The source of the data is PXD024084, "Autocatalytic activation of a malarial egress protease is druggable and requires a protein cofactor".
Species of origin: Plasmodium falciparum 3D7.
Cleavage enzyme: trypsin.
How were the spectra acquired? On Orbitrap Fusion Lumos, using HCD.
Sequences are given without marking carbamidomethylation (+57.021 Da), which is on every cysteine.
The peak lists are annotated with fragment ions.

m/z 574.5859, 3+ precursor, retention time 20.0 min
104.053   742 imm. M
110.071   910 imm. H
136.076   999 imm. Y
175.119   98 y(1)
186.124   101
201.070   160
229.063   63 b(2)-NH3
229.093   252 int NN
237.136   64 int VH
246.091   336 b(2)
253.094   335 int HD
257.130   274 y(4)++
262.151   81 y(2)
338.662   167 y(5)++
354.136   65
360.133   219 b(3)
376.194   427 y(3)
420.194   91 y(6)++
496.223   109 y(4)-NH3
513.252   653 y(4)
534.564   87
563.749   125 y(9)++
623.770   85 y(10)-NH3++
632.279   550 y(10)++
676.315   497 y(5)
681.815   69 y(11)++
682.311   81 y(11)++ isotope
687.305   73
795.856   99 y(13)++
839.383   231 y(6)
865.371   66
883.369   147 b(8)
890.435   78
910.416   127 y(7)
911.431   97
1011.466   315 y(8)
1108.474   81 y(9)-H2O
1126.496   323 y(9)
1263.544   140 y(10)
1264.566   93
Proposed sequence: MNNVHDTAYYHNSR (prob. 99%)
Modified residues: none
Calculated monoisotopic mass: 1720.7376 Da
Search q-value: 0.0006
Protein match: Merozoite surface protein MSA180 (PF3D7_1014100, Q8IJQ4)
Protein's organism: Plasmodium falciparum
Observed mass: 1720.736 Da
Residues the ladder does not order: none